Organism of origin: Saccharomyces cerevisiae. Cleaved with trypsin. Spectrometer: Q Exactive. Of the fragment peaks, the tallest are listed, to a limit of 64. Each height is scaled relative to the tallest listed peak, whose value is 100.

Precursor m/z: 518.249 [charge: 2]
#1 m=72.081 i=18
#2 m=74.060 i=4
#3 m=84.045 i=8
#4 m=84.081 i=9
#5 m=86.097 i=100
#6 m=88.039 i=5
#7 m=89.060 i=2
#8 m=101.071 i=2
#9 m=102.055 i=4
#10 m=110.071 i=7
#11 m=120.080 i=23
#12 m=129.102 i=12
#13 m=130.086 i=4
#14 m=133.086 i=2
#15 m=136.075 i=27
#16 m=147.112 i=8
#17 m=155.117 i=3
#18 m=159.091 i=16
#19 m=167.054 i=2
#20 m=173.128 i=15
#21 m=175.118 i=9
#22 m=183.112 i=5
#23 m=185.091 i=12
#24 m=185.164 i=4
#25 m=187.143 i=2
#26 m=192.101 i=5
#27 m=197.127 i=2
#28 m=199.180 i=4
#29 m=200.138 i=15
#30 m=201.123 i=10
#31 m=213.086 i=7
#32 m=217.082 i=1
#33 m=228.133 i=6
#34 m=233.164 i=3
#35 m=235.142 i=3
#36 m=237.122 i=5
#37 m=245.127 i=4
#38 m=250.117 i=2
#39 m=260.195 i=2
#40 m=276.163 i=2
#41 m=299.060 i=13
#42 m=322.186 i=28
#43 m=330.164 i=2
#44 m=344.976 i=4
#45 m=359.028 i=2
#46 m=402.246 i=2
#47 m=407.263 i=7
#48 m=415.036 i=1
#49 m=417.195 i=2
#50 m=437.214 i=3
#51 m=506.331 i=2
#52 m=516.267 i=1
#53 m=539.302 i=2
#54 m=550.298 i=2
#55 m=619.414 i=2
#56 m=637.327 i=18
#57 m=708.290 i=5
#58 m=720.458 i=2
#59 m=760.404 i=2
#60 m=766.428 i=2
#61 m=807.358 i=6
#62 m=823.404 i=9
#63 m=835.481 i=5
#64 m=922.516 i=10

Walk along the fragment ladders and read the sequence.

Neutral precursor mass: 1034.483 Da, from m/z 518.249 at charge 2+.

y series, C-terminal end first, starting from the mass of water plus a proton (19.018):
y1 175.118: +156.100 = R
y2 322.186: +147.068 = F
y3 437.214: +115.028 = D
y4 550.298: +113.084 = L/I
y5 637.327: +87.029 = S
y6 823.404: +186.077 = W
Final y -> MH+: 212.09 = a gap that fits D + P (order open)

That gives <212.09>WSLDFR; these steps do not settle the rest. Any L could be I.

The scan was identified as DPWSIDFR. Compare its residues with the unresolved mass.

212.09 Da is DP, whose residues add up to 212.080.
The peptide's calculated mass is 1034.482 Da.

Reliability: high, 99%
Fragment matches: imm L/I (86.097), y2 (322.186), imm F (120.080), y5 (637.327), imm W (159.091), internal-SI-28 (173.128), a2 (185.091), internal-SI (201.123), y6 (823.404), y1 (175.118), b2 (213.086), a1 (88.039), internal-SI-18 (183.112), y3 (437.214), y4 (550.298)